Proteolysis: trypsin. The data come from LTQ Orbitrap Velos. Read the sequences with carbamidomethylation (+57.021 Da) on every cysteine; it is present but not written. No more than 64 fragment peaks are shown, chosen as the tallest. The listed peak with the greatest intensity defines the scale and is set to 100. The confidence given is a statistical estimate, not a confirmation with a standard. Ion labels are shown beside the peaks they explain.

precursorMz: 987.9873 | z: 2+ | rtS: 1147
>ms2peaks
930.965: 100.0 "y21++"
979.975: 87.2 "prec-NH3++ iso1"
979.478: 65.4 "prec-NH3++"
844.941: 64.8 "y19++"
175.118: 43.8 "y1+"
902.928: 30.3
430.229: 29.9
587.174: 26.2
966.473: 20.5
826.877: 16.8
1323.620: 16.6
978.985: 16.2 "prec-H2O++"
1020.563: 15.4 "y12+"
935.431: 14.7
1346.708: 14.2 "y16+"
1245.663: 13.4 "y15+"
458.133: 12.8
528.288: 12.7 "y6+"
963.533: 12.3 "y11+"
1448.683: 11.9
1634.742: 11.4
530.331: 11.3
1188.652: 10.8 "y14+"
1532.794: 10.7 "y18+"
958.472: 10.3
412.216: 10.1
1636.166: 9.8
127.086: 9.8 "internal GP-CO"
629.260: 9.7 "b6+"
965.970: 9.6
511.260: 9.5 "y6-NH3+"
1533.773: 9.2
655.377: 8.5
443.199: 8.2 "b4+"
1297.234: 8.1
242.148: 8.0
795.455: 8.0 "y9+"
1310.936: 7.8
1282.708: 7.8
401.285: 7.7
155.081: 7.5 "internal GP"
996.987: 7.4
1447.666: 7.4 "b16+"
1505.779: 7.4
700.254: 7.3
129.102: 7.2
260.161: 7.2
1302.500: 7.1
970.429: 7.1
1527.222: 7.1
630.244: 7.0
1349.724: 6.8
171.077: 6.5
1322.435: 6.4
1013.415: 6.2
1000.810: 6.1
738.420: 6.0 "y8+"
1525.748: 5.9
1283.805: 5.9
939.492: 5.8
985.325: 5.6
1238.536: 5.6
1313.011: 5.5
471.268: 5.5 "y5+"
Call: NGDRGETGPAGPAGPIGPAGAR
Match probability: 99%
Modified residues: none; Elemental formula: C81H131N29O29; Precursor error: -3.4 ppm; Intensity explained: 56%; Bond coverage: 13 of 21; Neutral mass: 1973.960 Da; Stretches of unproven order: G2-D3, G5-E6, P9-A10, P12-A13, P15-I16, P18-A21